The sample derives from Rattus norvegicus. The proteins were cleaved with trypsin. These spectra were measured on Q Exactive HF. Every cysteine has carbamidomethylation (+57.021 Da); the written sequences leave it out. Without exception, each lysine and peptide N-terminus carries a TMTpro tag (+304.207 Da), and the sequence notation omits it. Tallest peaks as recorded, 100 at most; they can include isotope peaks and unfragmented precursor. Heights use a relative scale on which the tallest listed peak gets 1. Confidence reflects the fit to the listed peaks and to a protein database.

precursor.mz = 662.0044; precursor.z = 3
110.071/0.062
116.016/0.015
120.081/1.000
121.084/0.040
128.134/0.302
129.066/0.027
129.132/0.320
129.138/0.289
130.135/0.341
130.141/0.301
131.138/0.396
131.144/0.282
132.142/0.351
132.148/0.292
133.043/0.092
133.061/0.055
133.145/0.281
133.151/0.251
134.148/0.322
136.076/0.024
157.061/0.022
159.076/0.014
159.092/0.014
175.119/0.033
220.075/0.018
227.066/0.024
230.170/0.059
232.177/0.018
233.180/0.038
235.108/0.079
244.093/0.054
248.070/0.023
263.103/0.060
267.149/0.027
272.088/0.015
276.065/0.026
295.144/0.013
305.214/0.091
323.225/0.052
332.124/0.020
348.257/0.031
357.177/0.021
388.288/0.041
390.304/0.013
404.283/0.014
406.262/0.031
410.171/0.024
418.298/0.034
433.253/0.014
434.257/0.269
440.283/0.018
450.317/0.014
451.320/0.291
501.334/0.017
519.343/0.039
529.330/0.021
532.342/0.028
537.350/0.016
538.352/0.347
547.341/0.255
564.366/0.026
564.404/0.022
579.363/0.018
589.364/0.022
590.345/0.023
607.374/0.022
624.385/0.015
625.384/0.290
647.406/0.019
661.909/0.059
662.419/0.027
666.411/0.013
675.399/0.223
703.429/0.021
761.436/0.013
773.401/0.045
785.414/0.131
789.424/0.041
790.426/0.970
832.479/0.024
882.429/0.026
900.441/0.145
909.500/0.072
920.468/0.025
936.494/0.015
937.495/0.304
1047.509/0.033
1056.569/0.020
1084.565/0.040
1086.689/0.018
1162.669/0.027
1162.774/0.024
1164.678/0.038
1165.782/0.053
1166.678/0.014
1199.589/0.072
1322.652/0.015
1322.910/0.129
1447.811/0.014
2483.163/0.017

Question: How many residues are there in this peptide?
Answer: It contains 11 residues.

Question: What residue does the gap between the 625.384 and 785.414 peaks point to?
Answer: Here the gap is 160.030, a match for cysteine (C) with carbamidomethylation with its residue mass of 160.031.

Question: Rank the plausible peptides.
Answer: EIQDFFDCSSK (99%)

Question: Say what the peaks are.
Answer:
120.081 immonium F
790.426 b4
131.138 tag reporter
132.142 tag reporter
538.352 y2
130.135 tag reporter
134.148 tag reporter
129.132 tag reporter
937.495 b5
128.134 tag reporter
130.141 tag reporter
132.148 tag reporter
451.320 y1
625.384 y3
129.138 tag reporter
131.144 tag reporter
133.145 tag reporter
434.257 b1
547.341 b2
133.151 tag reporter
675.399 b3
900.441 y5
785.414 y4
133.043 immonium C(cam)
305.214 intact tag
235.108 int(DF-CO)
909.500 a5
1199.589 b7
263.103 int(DF)
244.093 int(QD)
773.401 b4-NH3
121.084 immonium F isotope
1084.565 b6
519.343 a2
1047.509 y6
406.262 a1
267.149 int(FF-CO)
276.065 int(DC)
882.429 y5-H2O
920.468 b5-NH3
410.171 int(DFF)
248.070 int(CS)
607.374 y3-H2O
357.177 int(IQD)
529.330 b2-H2O
1056.569 a6
647.406 a3
220.075 int(CS-CO)
295.144 int(FF)